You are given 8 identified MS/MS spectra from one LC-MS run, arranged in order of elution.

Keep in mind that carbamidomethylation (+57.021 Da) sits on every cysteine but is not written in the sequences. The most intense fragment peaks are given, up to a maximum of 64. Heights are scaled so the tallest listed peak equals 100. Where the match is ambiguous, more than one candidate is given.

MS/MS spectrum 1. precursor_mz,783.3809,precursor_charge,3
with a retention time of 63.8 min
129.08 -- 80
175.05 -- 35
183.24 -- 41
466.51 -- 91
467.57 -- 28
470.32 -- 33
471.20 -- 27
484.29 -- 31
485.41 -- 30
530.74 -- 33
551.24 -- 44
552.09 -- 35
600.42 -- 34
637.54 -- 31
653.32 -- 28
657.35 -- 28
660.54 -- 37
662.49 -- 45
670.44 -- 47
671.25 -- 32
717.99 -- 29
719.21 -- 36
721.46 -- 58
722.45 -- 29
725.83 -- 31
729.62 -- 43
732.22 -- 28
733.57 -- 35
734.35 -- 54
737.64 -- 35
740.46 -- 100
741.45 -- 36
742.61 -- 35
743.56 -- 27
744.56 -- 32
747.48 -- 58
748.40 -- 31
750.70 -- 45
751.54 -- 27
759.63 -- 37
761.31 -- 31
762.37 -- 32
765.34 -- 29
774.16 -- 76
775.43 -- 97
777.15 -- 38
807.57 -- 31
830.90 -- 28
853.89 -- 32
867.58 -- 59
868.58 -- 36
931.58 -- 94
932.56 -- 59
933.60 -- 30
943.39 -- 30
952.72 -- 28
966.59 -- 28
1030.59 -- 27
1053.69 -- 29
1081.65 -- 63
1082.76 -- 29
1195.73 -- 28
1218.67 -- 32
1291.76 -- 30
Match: AQPSNATPGFSATGEPLGIGEM(ox)AK picked at isotope +1, 0.90
Bond coverage: 6 of 23; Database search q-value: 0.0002; Source protein: Thioredoxin domain-containing protein (TGME49_269950, S8EY87); Species: Toxoplasma gondii; Measured neutral mass: 2347.121 Da (M+1 peak)
Annotated peaks:
129.08 -- 80 none
175.05 -- 35 none
183.24 -- 41 none
466.51 -- 91 y9 2+
467.57 -- 28 none
470.32 -- 33 none
471.20 -- 27 none
484.29 -- 31 none
485.41 -- 30 none
530.74 -- 33 none
551.24 -- 44 y5
552.09 -- 35 none
600.42 -- 34 none
637.54 -- 31 none
653.32 -- 28 b7-NH3
657.35 -- 28 none
660.54 -- 37 none
662.49 -- 45 none
670.44 -- 47 b7
671.25 -- 32 none
717.99 -- 29 none
719.21 -- 36 none
721.46 -- 58 y7
722.45 -- 29 y7 M+1
725.83 -- 31 none
729.62 -- 43 none
732.22 -- 28 none
733.57 -- 35 none
734.35 -- 54 none
737.64 -- 35 none
740.46 -- 100 none
741.45 -- 36 none
742.61 -- 35 none
743.56 -- 27 none
744.56 -- 32 none
747.48 -- 58 none
748.40 -- 31 none
750.70 -- 45 none
751.54 -- 27 none
759.63 -- 37 none
761.31 -- 31 none
762.37 -- 32 y15 2+
765.34 -- 29 none
774.16 -- 76 none
775.43 -- 97 none
777.15 -- 38 parent-H2O 3+
807.57 -- 31 none
830.90 -- 28 y17-H2O 2+ or y17-NH3 2+
853.89 -- 32 none
867.58 -- 59 none
868.58 -- 36 none
931.58 -- 94 y9
932.56 -- 59 y9 M+1
933.60 -- 30 none
943.39 -- 30 a10
952.72 -- 28 none
966.59 -- 28 none
1030.59 -- 27 a11
1053.69 -- 29 none
1081.65 -- 63 none
1082.76 -- 29 none
1195.73 -- 28 none
1218.67 -- 32 y12
1291.76 -- 30 none

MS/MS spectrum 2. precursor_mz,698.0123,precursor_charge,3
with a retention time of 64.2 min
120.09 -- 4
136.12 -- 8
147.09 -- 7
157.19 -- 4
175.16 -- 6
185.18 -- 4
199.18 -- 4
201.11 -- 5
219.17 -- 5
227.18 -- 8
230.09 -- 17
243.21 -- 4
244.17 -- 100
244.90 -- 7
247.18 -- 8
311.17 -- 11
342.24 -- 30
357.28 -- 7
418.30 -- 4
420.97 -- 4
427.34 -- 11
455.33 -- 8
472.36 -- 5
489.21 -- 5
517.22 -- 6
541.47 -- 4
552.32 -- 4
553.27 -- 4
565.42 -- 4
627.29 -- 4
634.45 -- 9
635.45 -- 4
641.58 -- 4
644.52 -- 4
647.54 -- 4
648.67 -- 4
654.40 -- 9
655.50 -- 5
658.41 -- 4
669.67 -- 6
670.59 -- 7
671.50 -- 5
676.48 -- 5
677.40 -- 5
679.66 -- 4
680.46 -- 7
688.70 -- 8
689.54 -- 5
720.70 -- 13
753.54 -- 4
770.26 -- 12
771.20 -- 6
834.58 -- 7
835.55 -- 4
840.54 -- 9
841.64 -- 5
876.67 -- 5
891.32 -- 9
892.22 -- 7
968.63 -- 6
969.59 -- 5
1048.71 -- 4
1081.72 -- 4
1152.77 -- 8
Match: YM(ox)LEVTGEALQSVHVENR picked at isotope +1, 0.99
Bond coverage: 13 of 17; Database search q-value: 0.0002; Source protein: Uncharacterized protein (TGME49_312420, S8EY22); Species: Toxoplasma gondii; Measured neutral mass: 2091.015 Da (M+1 peak)
Annotated peaks:
120.09 -- 4 none
136.12 -- 8 Imm-Y
147.09 -- 7 none
157.19 -- 4 y1-H2O
175.16 -- 6 y1
185.18 -- 4 none
199.18 -- 4 none
201.11 -- 5 none
219.17 -- 5 none
227.18 -- 8 none
230.09 -- 17 none
243.21 -- 4 none
244.17 -- 100 none
244.90 -- 7 none
247.18 -- 8 none
311.17 -- 11 b2
342.24 -- 30 none
357.28 -- 7 none
418.30 -- 4 y3
420.97 -- 4 none
427.34 -- 11 none
455.33 -- 8 none
472.36 -- 5 none
489.21 -- 5 none
517.22 -- 6 y4
541.47 -- 4 y9 2+
552.32 -- 4 none
553.27 -- 4 none
565.42 -- 4 none
627.29 -- 4 none
634.45 -- 9 b5-H2O
635.45 -- 4 b5-H2O M+1
641.58 -- 4 y11 2+
644.52 -- 4 none
647.54 -- 4 none
648.67 -- 4 none
654.40 -- 9 y5
655.50 -- 5 none
658.41 -- 4 none
669.67 -- 6 none
670.59 -- 7 none
671.50 -- 5 none
676.48 -- 5 none
677.40 -- 5 none
679.66 -- 4 none
680.46 -- 7 none
688.70 -- 8 none
689.54 -- 5 none
720.70 -- 13 y13 2+
753.54 -- 4 none
770.26 -- 12 y14 2+
771.20 -- 6 none
834.58 -- 7 y15 2+
835.55 -- 4 none
840.54 -- 9 y7
841.64 -- 5 y7 M+1
876.67 -- 5 none
891.32 -- 9 y16 2+
892.22 -- 7 none
968.63 -- 6 y8
969.59 -- 5 none
1048.71 -- 4 none
1081.72 -- 4 y9
1152.77 -- 8 y10

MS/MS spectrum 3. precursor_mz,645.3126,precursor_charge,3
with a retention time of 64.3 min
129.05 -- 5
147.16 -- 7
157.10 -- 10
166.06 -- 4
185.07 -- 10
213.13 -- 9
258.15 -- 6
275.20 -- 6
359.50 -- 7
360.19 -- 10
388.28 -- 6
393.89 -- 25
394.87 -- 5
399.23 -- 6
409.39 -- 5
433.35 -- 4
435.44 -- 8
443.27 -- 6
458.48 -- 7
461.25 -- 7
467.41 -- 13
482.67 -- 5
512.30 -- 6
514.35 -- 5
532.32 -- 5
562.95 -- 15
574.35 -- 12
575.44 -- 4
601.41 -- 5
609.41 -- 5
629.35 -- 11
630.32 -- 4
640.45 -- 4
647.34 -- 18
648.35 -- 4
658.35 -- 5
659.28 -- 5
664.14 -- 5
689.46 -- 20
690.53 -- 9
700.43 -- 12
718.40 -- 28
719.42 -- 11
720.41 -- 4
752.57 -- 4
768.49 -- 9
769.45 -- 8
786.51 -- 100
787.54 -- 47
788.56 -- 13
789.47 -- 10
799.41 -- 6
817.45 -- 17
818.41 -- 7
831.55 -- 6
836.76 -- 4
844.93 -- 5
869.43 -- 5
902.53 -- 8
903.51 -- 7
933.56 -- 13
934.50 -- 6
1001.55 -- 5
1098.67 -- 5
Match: IAPDFTADAVM(ox)PN(deam)GEIQK, 0.95
Precursor error: +1.1 ppm; Bond coverage: 10 of 17; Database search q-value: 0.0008; Source protein: Peroxiredoxin PRX3 (PRX3, A0A125YZK4); Species: Toxoplasma gondii; Measured neutral mass: 1932.916 Da
Annotated peaks:
129.05 -- 5 none
147.16 -- 7 y1
157.10 -- 10 none
166.06 -- 4 none
185.07 -- 10 b2
213.13 -- 9 none
258.15 -- 6 none
275.20 -- 6 y2
359.50 -- 7 none
360.19 -- 10 none
388.28 -- 6 y3
393.89 -- 25 y7 2+
394.87 -- 5 none
399.23 -- 6 none
409.39 -- 5 none
433.35 -- 4 none
435.44 -- 8 none
443.27 -- 6 none
458.48 -- 7 none
461.25 -- 7 none
467.41 -- 13 y8 2+
482.67 -- 5 none
512.30 -- 6 none
514.35 -- 5 none
532.32 -- 5 none
562.95 -- 15 none
574.35 -- 12 y5
575.44 -- 4 y5 M+1
601.41 -- 5 none
609.41 -- 5 none
629.35 -- 11 none
630.32 -- 4 none
640.45 -- 4 none
647.34 -- 18 none
648.35 -- 4 none
658.35 -- 5 none
659.28 -- 5 none
664.14 -- 5 none
689.46 -- 20 y6
690.53 -- 9 y6 M+1
700.43 -- 12 b14-H2O 2+
718.40 -- 28 none
719.42 -- 11 none
720.41 -- 4 none
752.57 -- 4 none
768.49 -- 9 y7-H2O
769.45 -- 8 none
786.51 -- 100 y7
787.54 -- 47 y7 M+1
788.56 -- 13 none
789.47 -- 10 none
799.41 -- 6 none
817.45 -- 17 none
818.41 -- 7 none
831.55 -- 6 b8
836.76 -- 4 none
844.93 -- 5 none
869.43 -- 5 none
902.53 -- 8 b9
903.51 -- 7 none
933.56 -- 13 y8
934.50 -- 6 y8 M+1
1001.55 -- 5 b10
1098.67 -- 5 none

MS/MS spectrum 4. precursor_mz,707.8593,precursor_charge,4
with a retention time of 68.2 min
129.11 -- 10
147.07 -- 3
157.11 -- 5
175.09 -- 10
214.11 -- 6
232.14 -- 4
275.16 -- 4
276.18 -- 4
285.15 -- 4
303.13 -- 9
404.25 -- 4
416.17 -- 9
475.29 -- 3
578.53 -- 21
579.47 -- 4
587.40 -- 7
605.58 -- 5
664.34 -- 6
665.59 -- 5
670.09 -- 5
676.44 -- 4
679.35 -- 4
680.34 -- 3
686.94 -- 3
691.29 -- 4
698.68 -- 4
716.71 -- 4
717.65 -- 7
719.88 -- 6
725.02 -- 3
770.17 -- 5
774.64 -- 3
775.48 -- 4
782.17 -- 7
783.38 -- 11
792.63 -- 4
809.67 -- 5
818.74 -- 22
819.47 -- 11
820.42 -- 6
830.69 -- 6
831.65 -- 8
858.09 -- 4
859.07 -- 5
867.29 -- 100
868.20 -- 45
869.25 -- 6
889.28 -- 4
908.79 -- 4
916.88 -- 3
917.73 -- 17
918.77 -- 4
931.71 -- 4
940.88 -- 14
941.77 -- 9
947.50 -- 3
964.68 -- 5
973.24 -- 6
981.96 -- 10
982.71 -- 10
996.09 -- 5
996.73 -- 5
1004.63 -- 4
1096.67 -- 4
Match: SSGALGFAQQM(ox)PPTVELHEKDALLDR picked at isotope +2, 0.99
Bond coverage: 11 of 25; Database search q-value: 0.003; Source protein: ATP-dependent metallopeptidase HflB subfamily protein (TGME49_202630, S8F993); Species: Toxoplasma gondii; Measured neutral mass: 2827.408 Da (M+2 peak)
Annotated peaks:
129.11 -- 10 none
147.07 -- 3 a2
157.11 -- 5 none
175.09 -- 10 y1 or b2
214.11 -- 6 b3-H2O
232.14 -- 4 b3
275.16 -- 4 a4
276.18 -- 4 none
285.15 -- 4 b4-H2O
303.13 -- 9 b4
404.25 -- 4 none
416.17 -- 9 b5
475.29 -- 3 none
578.53 -- 21 y15 3+
579.47 -- 4 none
587.40 -- 7 y5
605.58 -- 5 none
664.34 -- 6 none
665.59 -- 5 none
670.09 -- 5 none
676.44 -- 4 none
679.35 -- 4 none
680.34 -- 3 none
686.94 -- 3 none
691.29 -- 4 b8
698.68 -- 4 none
716.71 -- 4 none
717.65 -- 7 none
719.88 -- 6 none
725.02 -- 3 none
770.17 -- 5 y13 2+
774.64 -- 3 none
775.48 -- 4 none
782.17 -- 7 none
783.38 -- 11 none
792.63 -- 4 none
809.67 -- 5 none
818.74 -- 22 y14 2+
819.47 -- 11 b9
820.42 -- 6 b9 M+1
830.69 -- 6 none
831.65 -- 8 none
858.09 -- 4 none
859.07 -- 5 none
867.29 -- 100 y15 2+
868.20 -- 45 none
869.25 -- 6 none
889.28 -- 4 none
908.79 -- 4 none
916.88 -- 3 none
917.73 -- 17 none
918.77 -- 4 none
931.71 -- 4 none
940.88 -- 14 y16 2+
941.77 -- 9 none
947.50 -- 3 b10
964.68 -- 5 none
973.24 -- 6 none
981.96 -- 10 none
982.71 -- 10 none
996.09 -- 5 none
996.73 -- 5 none
1004.63 -- 4 y17 2+
1096.67 -- 4 y9

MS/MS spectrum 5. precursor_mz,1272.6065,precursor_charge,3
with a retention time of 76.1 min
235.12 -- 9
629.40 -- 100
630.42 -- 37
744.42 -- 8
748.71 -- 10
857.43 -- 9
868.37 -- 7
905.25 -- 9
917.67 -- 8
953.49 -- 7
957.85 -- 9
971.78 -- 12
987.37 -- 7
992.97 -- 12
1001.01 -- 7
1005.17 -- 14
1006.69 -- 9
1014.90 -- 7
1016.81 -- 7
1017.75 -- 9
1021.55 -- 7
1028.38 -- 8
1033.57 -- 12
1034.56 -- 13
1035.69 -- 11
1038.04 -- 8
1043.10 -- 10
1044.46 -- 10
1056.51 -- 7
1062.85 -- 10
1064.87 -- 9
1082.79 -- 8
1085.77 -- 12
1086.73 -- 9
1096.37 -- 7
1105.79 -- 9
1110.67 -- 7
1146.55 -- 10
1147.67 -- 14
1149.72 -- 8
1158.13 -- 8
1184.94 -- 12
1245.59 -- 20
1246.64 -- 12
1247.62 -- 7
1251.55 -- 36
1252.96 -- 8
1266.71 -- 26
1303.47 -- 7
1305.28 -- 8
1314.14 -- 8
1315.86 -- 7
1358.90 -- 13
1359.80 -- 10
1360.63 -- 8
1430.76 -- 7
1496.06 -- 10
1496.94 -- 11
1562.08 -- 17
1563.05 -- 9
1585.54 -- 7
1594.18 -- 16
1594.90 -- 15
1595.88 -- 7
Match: SAGSAACSFGHIVAM(ox)GGIDNSNVVHSSVEVLDPQTQR picked at isotope +2, 0.90
Bond coverage: 13 of 36; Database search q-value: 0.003; Source protein: Kelch repeat and K+ channel tetramerisation domain containing protein (TGME49_262150, S8F4L7); Species: Toxoplasma gondii; Measured neutral mass: 3814.798 Da (M+2 peak)
Annotated peaks:
235.12 -- 9 none
629.40 -- 100 y5
630.42 -- 37 y5 M+1
744.42 -- 8 y6
748.71 -- 10 y13 2+
857.43 -- 9 y7 or y24 3+
868.37 -- 7 none
905.25 -- 9 none
917.67 -- 8 none
953.49 -- 7 none
957.85 -- 9 none
971.78 -- 12 none
987.37 -- 7 none
992.97 -- 12 y28 3+
1001.01 -- 7 none
1005.17 -- 14 y18 2+
1006.69 -- 9 none
1014.90 -- 7 none
1016.81 -- 7 none
1017.75 -- 9 none
1021.55 -- 7 none
1028.38 -- 8 none
1033.57 -- 12 b11
1034.56 -- 13 none
1035.69 -- 11 none
1038.04 -- 8 none
1043.10 -- 10 none
1044.46 -- 10 none
1056.51 -- 7 none
1062.85 -- 10 y19 2+ or b32 3+
1064.87 -- 9 none
1082.79 -- 8 none
1085.77 -- 12 y9
1086.73 -- 9 y9 M+1
1096.37 -- 7 none
1105.79 -- 9 none
1110.67 -- 7 none
1146.55 -- 10 b12
1147.67 -- 14 y21 2+ or y32 3+
1149.72 -- 8 none
1158.13 -- 8 none
1184.94 -- 12 y10
1245.59 -- 20 b13
1246.64 -- 12 b13 M+1
1247.62 -- 7 none
1251.55 -- 36 none
1252.96 -- 8 none
1266.71 -- 26 none
1303.47 -- 7 none
1305.28 -- 8 none
1314.14 -- 8 none
1315.86 -- 7 b27 2+
1358.90 -- 13 y12
1359.80 -- 10 y12 M+1
1360.63 -- 8 none
1430.76 -- 7 none
1496.06 -- 10 y13
1496.94 -- 11 y13 M+1
1562.08 -- 17 y29 2+
1563.05 -- 9 none
1585.54 -- 7 none
1594.18 -- 16 none
1594.90 -- 15 y14
1595.88 -- 7 y14 M+1

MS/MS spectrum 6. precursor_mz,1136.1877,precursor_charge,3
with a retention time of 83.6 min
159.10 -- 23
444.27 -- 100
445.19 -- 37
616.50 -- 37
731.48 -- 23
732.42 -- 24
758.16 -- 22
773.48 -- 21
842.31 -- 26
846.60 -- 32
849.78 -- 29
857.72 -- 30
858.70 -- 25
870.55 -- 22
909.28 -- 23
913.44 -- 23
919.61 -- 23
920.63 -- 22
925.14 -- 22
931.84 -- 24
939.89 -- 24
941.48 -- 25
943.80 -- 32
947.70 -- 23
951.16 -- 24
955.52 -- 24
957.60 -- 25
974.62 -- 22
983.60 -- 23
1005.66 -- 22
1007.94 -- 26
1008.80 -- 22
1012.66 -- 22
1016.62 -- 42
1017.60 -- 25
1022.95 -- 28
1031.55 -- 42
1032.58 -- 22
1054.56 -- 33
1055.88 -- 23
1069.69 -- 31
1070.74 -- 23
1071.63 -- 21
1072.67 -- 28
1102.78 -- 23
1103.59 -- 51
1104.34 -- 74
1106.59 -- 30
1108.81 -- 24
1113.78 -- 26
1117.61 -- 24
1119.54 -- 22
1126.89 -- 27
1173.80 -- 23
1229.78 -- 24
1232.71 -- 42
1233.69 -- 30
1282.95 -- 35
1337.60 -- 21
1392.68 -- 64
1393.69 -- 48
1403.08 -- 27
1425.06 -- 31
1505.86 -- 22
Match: VGCDGLMTDRPALQAEWLCSEGLDDTAPAEK picked at isotope +1, 0.85
Bond coverage: 11 of 30; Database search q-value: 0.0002; Source protein: Glycerophosphodiester phosphodiesterase family protein (TGME49_256090, S8F6R9); Species: Toxoplasma gondii; Measured neutral mass: 3405.541 Da (M+1 peak)
Annotated peaks:
159.10 -- 23 none
444.27 -- 100 y4
445.19 -- 37 y4 M+1
616.50 -- 37 y6
731.48 -- 23 y7
732.42 -- 24 none
758.16 -- 22 b14 2+
773.48 -- 21 none
842.31 -- 26 none
846.60 -- 32 y8 or y15 2+
849.78 -- 29 none
857.72 -- 30 none
858.70 -- 25 none
870.55 -- 22 none
909.28 -- 23 none
913.44 -- 23 none
919.61 -- 23 none
920.63 -- 22 none
925.14 -- 22 none
931.84 -- 24 none
939.89 -- 24 none
941.48 -- 25 none
943.80 -- 32 none
947.70 -- 23 none
951.16 -- 24 b17 2+
955.52 -- 24 none
957.60 -- 25 none
974.62 -- 22 none
983.60 -- 23 none
1005.66 -- 22 none
1007.94 -- 26 b18 2+
1008.80 -- 22 none
1012.66 -- 22 none
1016.62 -- 42 y10
1017.60 -- 25 y10 M+1
1022.95 -- 28 none
1031.55 -- 42 none
1032.58 -- 22 none
1054.56 -- 33 none
1055.88 -- 23 none
1069.69 -- 31 none
1070.74 -- 23 none
1071.63 -- 21 none
1072.67 -- 28 none
1102.78 -- 23 y20 2+
1103.59 -- 51 none
1104.34 -- 74 none
1106.59 -- 30 none
1108.81 -- 24 none
1113.78 -- 26 none
1117.61 -- 24 none
1119.54 -- 22 none
1126.89 -- 27 none
1173.80 -- 23 none
1229.78 -- 24 none
1232.71 -- 42 y12
1233.69 -- 30 y12 M+1
1282.95 -- 35 none
1337.60 -- 21 y24 2+
1392.68 -- 64 y13
1393.69 -- 48 y13 M+1
1403.08 -- 27 y25 2+
1425.06 -- 31 none
1505.86 -- 22 y14

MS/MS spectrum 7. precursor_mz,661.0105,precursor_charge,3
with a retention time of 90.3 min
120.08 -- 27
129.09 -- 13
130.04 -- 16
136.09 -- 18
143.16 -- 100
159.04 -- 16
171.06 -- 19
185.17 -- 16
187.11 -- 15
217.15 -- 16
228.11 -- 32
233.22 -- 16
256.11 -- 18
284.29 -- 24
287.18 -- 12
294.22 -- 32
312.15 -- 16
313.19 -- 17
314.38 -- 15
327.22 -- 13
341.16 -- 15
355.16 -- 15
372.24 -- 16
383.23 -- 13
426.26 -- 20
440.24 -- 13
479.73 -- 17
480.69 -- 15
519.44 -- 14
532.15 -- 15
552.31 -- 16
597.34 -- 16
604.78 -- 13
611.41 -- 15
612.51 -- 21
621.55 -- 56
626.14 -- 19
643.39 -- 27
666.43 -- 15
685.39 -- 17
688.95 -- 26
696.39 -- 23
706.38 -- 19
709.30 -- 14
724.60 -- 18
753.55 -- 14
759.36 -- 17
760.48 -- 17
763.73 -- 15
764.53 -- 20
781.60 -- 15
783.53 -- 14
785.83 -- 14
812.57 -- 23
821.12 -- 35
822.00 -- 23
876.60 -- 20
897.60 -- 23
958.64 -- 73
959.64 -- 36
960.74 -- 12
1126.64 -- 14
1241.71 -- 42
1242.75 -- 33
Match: GIGINN(deam)GLPWPHLTTDFK, 0.85; alternatively GIGIN(deam)NGLPWPHLTTDFK, 0.10
Same sequence; the site is what is uncertain.
Precursor error: -0.4 ppm; Bond coverage: 8 of 17; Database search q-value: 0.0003; Measured neutral mass: 1980.010 Da
Annotated peaks for the first candidate:
120.08 -- 27 Imm-F
129.09 -- 13 y1-H2O
130.04 -- 16 none
136.09 -- 18 none
143.16 -- 100 a2
159.04 -- 16 Imm-W
171.06 -- 19 b2
185.17 -- 16 none
187.11 -- 15 none
217.15 -- 16 none
228.11 -- 32 b3
233.22 -- 16 none
256.11 -- 18 none
284.29 -- 24 none
287.18 -- 12 none
294.22 -- 32 y2
312.15 -- 16 none
313.19 -- 17 none
314.38 -- 15 none
327.22 -- 13 none
341.16 -- 15 b4
355.16 -- 15 none
372.24 -- 16 none
383.23 -- 13 none
426.26 -- 20 none
440.24 -- 13 none
479.73 -- 17 none
480.69 -- 15 none
519.44 -- 14 none
532.15 -- 15 none
552.31 -- 16 none
597.34 -- 16 none
604.78 -- 13 none
611.41 -- 15 y5
612.51 -- 21 none
621.55 -- 56 y10 2+
626.14 -- 19 none
643.39 -- 27 none
666.43 -- 15 none
685.39 -- 17 none
688.95 -- 26 none
696.39 -- 23 none
706.38 -- 19 y12 2+ or y6-H2O
709.30 -- 14 none
724.60 -- 18 y6
753.55 -- 14 none
759.36 -- 17 none
760.48 -- 17 none
763.73 -- 15 none
764.53 -- 20 none
781.60 -- 15 none
783.53 -- 14 none
785.83 -- 14 none
812.57 -- 23 none
821.12 -- 35 y14 2+
822.00 -- 23 none
876.60 -- 20 none
897.60 -- 23 none
958.64 -- 73 y8
959.64 -- 36 y8 M+1
960.74 -- 12 none
1126.64 -- 14 none
1241.71 -- 42 y10
1242.75 -- 33 y10 M+1

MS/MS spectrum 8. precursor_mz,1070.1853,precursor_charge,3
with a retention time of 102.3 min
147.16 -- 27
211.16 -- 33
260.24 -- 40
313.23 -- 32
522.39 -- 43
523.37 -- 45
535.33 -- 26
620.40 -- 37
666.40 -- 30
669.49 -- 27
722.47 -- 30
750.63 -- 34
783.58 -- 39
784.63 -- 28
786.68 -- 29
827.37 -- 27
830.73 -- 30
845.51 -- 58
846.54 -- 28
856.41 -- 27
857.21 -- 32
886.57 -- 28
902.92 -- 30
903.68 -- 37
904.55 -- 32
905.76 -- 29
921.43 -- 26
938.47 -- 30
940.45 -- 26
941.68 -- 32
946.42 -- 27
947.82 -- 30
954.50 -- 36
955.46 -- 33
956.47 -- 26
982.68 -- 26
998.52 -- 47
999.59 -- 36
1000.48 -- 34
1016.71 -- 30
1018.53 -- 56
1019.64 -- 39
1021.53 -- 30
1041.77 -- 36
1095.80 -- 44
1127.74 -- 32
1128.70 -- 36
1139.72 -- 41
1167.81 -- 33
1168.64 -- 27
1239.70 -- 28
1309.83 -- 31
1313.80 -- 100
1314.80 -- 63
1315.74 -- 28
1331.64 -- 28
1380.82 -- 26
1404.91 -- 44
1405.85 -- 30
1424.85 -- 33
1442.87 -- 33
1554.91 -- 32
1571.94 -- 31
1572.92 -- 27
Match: AM(ox)SLECFYPNTPIILQGEESQNFYVLK picked at isotope +1, 0.85
Bond coverage: 10 of 26; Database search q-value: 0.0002; Source protein: Cyclic nucleotide-binding domain-containing protein (TGME49_219070, S8EN17); Species: Toxoplasma gondii; Measured neutral mass: 3207.534 Da (M+1 peak)
Annotated peaks:
147.16 -- 27 y1
211.16 -- 33 none
260.24 -- 40 y2
313.23 -- 32 none
522.39 -- 43 y4
523.37 -- 45 none
535.33 -- 26 none
620.40 -- 37 none
666.40 -- 30 none
669.49 -- 27 y5
722.47 -- 30 none
750.63 -- 34 none
783.58 -- 39 y6
784.63 -- 28 none
786.68 -- 29 none
827.37 -- 27 b14 2+ or a7
830.73 -- 30 none
845.51 -- 58 none
846.54 -- 28 none
856.41 -- 27 none
857.21 -- 32 none
886.57 -- 28 none
902.92 -- 30 none
903.68 -- 37 none
904.55 -- 32 none
905.76 -- 29 none
921.43 -- 26 none
938.47 -- 30 none
940.45 -- 26 none
941.68 -- 32 none
946.42 -- 27 none
947.82 -- 30 b16 2+
954.50 -- 36 none
955.46 -- 33 none
956.47 -- 26 none
982.68 -- 26 none
998.52 -- 47 y8
999.59 -- 36 y8 M+1
1000.48 -- 34 none
1016.71 -- 30 none
1018.53 -- 56 b8
1019.64 -- 39 b8 M+1
1021.53 -- 30 none
1041.77 -- 36 none
1095.80 -- 44 y19 2+
1127.74 -- 32 y9
1128.70 -- 36 none
1139.72 -- 41 none
1167.81 -- 33 none
1168.64 -- 27 none
1239.70 -- 28 y10-NH3
1309.83 -- 31 none
1313.80 -- 100 y11
1314.80 -- 63 y11 M+1
1315.74 -- 28 none
1331.64 -- 28 none
1380.82 -- 26 none
1404.91 -- 44 none
1405.85 -- 30 none
1424.85 -- 33 none
1442.87 -- 33 none
1554.91 -- 32 y13
1571.94 -- 31 none
1572.92 -- 27 none

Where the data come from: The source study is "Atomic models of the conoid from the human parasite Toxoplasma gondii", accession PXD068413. The specimen is from Toxoplasma gondii. Isolated conoid preparation run on 12% Bis-Tris SDS-PAGE, lanes cut into three sections and pooled, in-gel trypsin digestion; 2 h gradient on C18 CSH nanocolumn, Orbitrap Eclipse OT-IT-HCD. Proteins were proteolysed with trypsin. The mass spectrometer was Orbitrap Eclipse. Fragment masses are of low resolution, good to about 0.5 m/z.